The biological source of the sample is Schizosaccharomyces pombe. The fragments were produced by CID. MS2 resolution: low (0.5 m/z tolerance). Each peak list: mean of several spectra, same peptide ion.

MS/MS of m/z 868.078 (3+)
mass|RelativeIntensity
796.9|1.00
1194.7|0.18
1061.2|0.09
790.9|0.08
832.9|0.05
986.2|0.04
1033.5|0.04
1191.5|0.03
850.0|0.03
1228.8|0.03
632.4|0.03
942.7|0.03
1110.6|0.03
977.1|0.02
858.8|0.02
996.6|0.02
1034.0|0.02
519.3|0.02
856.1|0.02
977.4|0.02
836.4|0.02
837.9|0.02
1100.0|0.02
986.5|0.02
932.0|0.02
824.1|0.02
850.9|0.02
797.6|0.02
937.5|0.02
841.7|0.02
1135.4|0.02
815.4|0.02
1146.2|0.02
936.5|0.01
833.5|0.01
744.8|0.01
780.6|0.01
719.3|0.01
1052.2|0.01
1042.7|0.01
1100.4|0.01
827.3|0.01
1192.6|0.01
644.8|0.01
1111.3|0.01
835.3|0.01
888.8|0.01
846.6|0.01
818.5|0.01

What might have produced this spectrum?
DVPAVEESTDASIHLTM[+15.9949]ASIDAGEK (confidence 99%)

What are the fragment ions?
519.3 is y5 | 632.4 is y6 | 996.6 is y19²⁺ | 1061.2 is y20²⁺ | 1110.6 is y21²⁺ | 1194.7 is y23²⁺ | 796.9 is y23³⁺ | 942.7 is b18²⁺ | 986.2 is b19²⁺ | 1228.8 is b24²⁺ | 977.1 is b19-H2O²⁺ | 1033.5 is b20-H2O²⁺

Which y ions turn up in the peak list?
y5, y6, y19, y20, y21 and y23.

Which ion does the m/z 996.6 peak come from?
The peak at m/z 996.6 is assigned to y19²⁺, which represents the last 19 residues (ESTDASIHLTMASIDAGEK), charge 2+.

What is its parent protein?
FK506-binding protein 39 kDa (fkbp39, O74191), residues 16 to 40.

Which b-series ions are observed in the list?
b18, b19 and b24.